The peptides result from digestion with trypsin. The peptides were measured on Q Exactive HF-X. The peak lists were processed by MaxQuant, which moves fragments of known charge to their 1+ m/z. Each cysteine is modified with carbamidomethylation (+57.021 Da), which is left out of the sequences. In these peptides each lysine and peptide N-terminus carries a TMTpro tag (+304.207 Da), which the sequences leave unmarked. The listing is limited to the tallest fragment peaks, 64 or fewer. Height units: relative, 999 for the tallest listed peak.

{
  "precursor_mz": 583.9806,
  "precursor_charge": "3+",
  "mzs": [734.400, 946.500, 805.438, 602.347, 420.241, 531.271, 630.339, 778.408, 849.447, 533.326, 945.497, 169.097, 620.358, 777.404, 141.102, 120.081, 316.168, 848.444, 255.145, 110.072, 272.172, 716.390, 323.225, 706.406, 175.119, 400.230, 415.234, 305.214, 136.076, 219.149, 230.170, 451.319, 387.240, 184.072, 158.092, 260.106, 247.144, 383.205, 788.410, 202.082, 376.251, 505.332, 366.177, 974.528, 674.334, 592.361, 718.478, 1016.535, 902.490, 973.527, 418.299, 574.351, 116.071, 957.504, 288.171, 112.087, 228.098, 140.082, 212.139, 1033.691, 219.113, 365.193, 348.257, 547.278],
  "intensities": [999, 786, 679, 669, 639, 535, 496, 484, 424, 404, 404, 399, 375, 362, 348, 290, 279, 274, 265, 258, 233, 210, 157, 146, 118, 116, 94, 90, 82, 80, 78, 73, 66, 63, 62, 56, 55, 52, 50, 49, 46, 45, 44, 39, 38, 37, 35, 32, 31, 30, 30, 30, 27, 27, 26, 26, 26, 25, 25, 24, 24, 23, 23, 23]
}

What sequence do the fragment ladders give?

Precursor: m/z 583.9806; charge: 3+; neutral mass: 1748.920 Da.

y ladder (C-terminus first), start = water + proton (19.018):
y1 175.119: +156.101 = R
y2 272.172: +97.053 = P
y3 400.230: +128.058 = Q
y4 531.271: +131.041 = M
y5 630.339: +99.068 = V
y6 777.404: +147.065 = F
y7 848.444: +71.040 = A
y8 945.497: +97.053 = P
y9 1016.535: +71.038 = A
Step from the last y ion to MH+: 733.39 = an unread stretch

With a proton (1.007) as the starting point, the b ladder from the N-terminus reads:
b1 420.241: +419.234 = D with the terminal +304.21
b2 533.326: +113.085 = L/I
b3 620.358: +87.032 = S
b4 734.400: +114.042 = N
b5 805.438: +71.038 = A
b6 902.490: +97.052 = P
b7 973.527: +71.037 = A

This spectrum was matched to DLSNAPAFVMQPR, which has a computed mass of 1748.920 Da. The ladders do not distinguish L from I.

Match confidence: 99%
Explained peaks:
112.087 imm(R-17)
120.081 imm(F)
141.102 internal-AP-28
158.092 y1-17
169.097 internal-AP
175.119 y1
184.072 internal-SN-18
202.082 internal-SN
219.113 internal-AF
219.149 internal-FV-28
247.144 internal-FV
255.145 y2-17
260.106 internal-MQ
272.172 y2
305.214 tag ion
316.168 internal-PAF
383.205 y3-17
400.230 y3
415.234 internal-PAFV
420.241 b1
505.332 a2
531.271 y4
533.326 b2
592.361 a3
602.347 b3-18
620.358 b3
630.339 y5
674.334 internal-PAFVMQ
706.406 a4
716.390 b4-18
734.400 b4
777.404 y6
788.410 b5-17
805.438 b5
848.444 y7
902.490 b6
945.497 y8
973.527 b7
1016.535 y9